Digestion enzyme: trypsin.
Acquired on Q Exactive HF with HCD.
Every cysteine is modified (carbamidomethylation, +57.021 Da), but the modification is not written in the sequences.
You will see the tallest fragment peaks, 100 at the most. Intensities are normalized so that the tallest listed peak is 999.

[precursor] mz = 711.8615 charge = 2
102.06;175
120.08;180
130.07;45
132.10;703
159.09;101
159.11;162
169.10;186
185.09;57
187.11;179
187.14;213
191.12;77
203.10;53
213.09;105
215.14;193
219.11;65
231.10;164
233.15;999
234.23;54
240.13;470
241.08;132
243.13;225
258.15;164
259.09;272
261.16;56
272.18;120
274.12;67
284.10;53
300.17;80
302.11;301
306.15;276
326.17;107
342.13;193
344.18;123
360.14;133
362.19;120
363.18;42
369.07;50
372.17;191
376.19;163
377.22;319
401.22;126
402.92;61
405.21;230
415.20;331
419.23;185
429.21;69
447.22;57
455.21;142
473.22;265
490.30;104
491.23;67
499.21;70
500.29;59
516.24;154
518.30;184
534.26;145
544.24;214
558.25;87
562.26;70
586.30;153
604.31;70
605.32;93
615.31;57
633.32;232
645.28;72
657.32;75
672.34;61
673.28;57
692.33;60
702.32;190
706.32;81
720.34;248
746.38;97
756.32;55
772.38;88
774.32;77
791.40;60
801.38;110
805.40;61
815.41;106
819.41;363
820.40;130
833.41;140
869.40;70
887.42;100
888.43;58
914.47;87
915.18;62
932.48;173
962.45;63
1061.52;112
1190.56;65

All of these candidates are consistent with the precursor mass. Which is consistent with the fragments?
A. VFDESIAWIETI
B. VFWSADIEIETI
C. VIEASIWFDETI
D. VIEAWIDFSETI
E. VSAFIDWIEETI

E - VSAFIDWIEETI. b and y ion matches: 5 for A, 8 for B, 5 for C, 5 for D and 14 for E.

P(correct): 99%
Peak identities: 233.15 -> y2 | 132.10 -> y1 | 240.13 -> b3-H2O | 819.41 -> b7 | 415.20 -> IDW internal | 377.22 -> a4 | 302.11 -> DW internal | 306.15 -> SAF internal | 259.09 -> EE internal | 473.22 -> y4-H2O | 633.32 -> b6 | 405.21 -> b4 | 243.13 -> IE internal | 342.13 -> EET-H2O internal | 215.14 -> y2-H2O | 372.17 -> IEE internal | 169.10 -> b2-H2O | 419.23 -> SAFI internal | 518.30 -> b5 | 120.08 -> immonium F | 187.11 -> b2 | 102.06 -> immonium E | 932.48 -> b8 | 231.10 -> ET internal | 258.15 -> b3 | 376.19 -> FID internal | 159.11 -> a2 | 586.30 -> y5-H2O | 360.14 -> EET internal | 241.08 -> EE-H2O internal | 344.18 -> y3-H2O | 362.19 -> y3 | 272.18 -> WI-CO internal | 1061.52 -> b9 | 801.38 -> b7-H2O | 213.09 -> ET-H2O internal | 490.30 -> a5 | 159.09 -> immonium W | 887.42 -> y7-H2O | 772.38 -> y6-H2O | 914.47 -> b8-H2O | 558.25 -> WIEE internal | 300.17 -> WI internal | 191.12 -> AF-CO internal | 604.31 -> y5 | 562.26 -> FIDW internal | 429.21 -> WIE internal | 491.23 -> y4 | 274.12 -> DW-CO internal | 1190.56 -> b10 | 219.11 -> AF internal | 500.29 -> b5-H2O | 615.31 -> b6-H2O | 447.22 -> AFID internal | 261.16 -> FI internal | 203.10 -> ET-CO internal